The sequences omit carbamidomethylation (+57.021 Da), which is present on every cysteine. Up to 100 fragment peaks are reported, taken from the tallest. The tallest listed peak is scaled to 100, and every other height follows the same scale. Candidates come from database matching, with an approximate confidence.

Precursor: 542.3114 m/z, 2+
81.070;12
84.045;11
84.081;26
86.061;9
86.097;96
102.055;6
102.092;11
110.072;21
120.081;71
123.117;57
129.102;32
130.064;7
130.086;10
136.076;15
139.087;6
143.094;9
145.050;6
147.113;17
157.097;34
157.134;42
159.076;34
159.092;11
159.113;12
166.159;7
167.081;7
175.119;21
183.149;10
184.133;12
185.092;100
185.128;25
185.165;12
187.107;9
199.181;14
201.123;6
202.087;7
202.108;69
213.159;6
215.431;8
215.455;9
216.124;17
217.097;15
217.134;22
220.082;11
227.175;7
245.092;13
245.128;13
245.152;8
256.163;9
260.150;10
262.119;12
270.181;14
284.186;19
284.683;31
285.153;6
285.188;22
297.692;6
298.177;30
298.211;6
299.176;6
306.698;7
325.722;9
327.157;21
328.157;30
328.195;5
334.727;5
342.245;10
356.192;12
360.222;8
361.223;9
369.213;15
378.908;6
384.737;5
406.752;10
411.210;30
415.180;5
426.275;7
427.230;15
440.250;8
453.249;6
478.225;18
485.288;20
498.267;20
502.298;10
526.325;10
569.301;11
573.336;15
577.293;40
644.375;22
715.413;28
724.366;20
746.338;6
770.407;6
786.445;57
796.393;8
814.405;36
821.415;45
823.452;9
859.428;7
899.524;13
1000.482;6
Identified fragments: y1 = 147.113 | y4 = 360.222 | y6 = 502.298 | y7 = 573.336 | y8 = 644.375 | y9 = 715.413 | y10 = 786.445 | y11 = 899.524 | b2 = 185.092 | b3 = 298.177 | b4 = 369.213 | b5 = 440.250 | y1-H2O = 129.102 | y1-NH3 = 130.086 | y2-NH3 = 201.123 | b2-H2O = 167.081 | a1 = 86.061 | a2 = 157.097 | a3 = 270.181 | internal-AIA = 256.163 | internal-AAAA = 285.153 | imm. K-NH3 = 84.081 | imm. L/I = 86.097
Putative IDs:
#1 (ac)-AAIAAAAAAAAAK (80%)

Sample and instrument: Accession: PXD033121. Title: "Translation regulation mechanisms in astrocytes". Source organism: Mus musculus. Protease for the digest: trypsin. How were the spectra acquired? On Q Exactive HF, using HCD.